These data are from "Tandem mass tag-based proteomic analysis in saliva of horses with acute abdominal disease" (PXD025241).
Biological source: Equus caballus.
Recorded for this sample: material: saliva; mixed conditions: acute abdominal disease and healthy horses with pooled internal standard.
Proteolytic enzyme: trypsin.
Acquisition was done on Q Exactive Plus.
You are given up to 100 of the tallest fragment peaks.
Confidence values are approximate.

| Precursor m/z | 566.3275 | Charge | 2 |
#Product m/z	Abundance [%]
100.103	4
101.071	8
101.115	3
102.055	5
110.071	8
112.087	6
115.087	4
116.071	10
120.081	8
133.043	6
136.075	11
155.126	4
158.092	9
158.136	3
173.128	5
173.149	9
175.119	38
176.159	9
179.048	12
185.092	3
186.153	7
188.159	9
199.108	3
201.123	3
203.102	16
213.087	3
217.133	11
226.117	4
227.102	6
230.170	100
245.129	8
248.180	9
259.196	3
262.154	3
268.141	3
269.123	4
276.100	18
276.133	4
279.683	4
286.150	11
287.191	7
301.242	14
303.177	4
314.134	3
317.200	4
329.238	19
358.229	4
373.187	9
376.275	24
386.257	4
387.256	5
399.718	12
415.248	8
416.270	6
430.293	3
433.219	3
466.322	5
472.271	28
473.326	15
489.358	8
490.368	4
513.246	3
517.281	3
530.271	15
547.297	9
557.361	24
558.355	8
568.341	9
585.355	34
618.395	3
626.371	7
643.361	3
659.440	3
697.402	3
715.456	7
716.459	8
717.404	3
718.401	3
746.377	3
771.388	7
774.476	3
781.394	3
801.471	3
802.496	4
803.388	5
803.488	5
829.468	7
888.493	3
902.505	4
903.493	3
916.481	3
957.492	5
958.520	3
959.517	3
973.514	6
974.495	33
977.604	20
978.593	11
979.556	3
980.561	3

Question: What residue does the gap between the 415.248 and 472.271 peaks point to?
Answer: Subtraction gives 57.023, which matches the residue mass of glycine (G) (57.021).

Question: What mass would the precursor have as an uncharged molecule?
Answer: That works out to 1130.640 Da: (m/z − 1.00728) × 2.

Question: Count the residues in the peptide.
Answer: It contains 8 residues.

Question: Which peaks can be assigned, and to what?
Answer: [(175.119, "y1 +R"), (303.177, "y2 +Q"), (547.297, "y4 +PF"), (717.404, "y6 +GI"), (287.191, "b1 +[TMT6plex]-G"), (415.248, "b2 +Q"), (472.271, "b3 +G"), (585.355, "b4 +I"), (829.468, "b6 +PF"), (158.092, "y1-NH3"), (286.150, "y2-NH3"), (433.219, "y3-NH3"), (530.271, "y4-NH3"), (259.196, "a1"), (387.256, "a2"), (557.361, "a4"), (373.187, "int. PFQ"), (101.071, "immonium Q"), (112.087, "immonium R-NH3"), (120.081, "immonium F"), (230.170, "intact tag")]

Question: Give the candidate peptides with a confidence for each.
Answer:
1) [TMT6plex]-GQGIPFQR: 98%

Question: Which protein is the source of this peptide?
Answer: Galectin (LOC100066370, A0A9L0SWE1), residues 80 to 87; the same sequence is also encoded elsewhere (other genes: 1).